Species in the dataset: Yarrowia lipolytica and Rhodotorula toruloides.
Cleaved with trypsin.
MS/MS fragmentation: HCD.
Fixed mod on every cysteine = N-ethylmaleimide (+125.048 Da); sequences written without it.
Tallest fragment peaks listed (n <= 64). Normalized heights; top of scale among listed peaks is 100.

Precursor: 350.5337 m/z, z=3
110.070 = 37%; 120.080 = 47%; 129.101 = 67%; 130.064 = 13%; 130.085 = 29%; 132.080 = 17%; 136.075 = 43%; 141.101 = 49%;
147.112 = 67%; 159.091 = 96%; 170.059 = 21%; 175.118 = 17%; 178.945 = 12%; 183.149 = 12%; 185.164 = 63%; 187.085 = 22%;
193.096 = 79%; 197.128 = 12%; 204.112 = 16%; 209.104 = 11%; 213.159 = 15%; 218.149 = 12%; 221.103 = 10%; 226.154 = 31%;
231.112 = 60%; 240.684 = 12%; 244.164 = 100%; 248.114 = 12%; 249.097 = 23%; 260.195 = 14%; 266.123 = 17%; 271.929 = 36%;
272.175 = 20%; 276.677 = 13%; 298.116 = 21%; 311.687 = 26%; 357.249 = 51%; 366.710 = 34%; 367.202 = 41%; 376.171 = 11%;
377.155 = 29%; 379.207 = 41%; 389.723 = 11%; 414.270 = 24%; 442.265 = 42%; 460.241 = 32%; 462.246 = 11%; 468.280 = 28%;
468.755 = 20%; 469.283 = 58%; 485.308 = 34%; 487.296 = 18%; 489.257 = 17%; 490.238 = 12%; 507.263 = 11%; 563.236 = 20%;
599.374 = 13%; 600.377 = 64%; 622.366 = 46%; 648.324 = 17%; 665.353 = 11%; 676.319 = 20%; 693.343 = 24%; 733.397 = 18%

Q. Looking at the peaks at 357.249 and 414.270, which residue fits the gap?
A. The interval measures 57.021 and matches glycine (G), residue mass 57.021.

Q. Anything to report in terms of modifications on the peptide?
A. Nope.

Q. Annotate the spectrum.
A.
147.112: y1 +K
244.164: y2 +P
357.249: y3 +L
414.270: y4 +G
485.308: y5 +A
622.366: y6 +H
311.687: y6²⁺
468.755: y8²⁺ +WQ
693.343: b6
129.101: y1-H2O
130.085: y1-NH3
226.154: y2-H2O
468.280: y5-NH3
733.397: y7-NH3
367.202: y7-NH3²⁺
460.241: y8-NH3²⁺
676.319: b6-NH3
272.175: a2
665.353: a6
266.123: internal-HAG
379.207: internal-HAGL
110.070: imm(H)
159.091: imm(W)

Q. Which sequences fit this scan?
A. LWQHAGLPK - confident